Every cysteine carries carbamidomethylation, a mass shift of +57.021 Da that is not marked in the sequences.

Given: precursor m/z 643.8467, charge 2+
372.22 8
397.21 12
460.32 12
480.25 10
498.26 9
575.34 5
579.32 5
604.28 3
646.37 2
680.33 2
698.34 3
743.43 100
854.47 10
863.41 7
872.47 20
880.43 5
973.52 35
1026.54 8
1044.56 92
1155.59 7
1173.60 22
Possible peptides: {"IEATEPADITVK": "99%"}
Modified residues: none
Chemical formula: C56H95N13O21
Precursor error: +1.8 ppm
Intensity explained: 90%
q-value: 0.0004
Observed mass: 1285.679 Da
Residues the ladder does not order: P6-A7, I9-K12
Identified fragments:
372.22 8 y7++
397.21 12 b4-H2O
460.32 12 y4
480.25 10 n/a
498.26 9 int. PADIT
575.34 5 y5
579.32 5 n/a
604.28 3 n/a
646.37 2 n/a
680.33 2 n/a
698.34 3 n/a
743.43 100 y7
854.47 10 y8-H2O
863.41 7 n/a
872.47 20 y8
880.43 5 n/a
973.52 35 y9
1026.54 8 y10-H2O
1044.56 92 y10
1155.59 7 y11-H2O
1173.60 22 y11

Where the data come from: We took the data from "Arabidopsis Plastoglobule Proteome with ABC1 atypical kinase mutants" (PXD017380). Sample: Arabidopsis thaliana. Sample conditions: strain: Col-0; time: 2.5 weeks growth; medium: soil, 16 hour photoperiod. The proteins had been digested by trypsin. Source instrument: Q Exactive.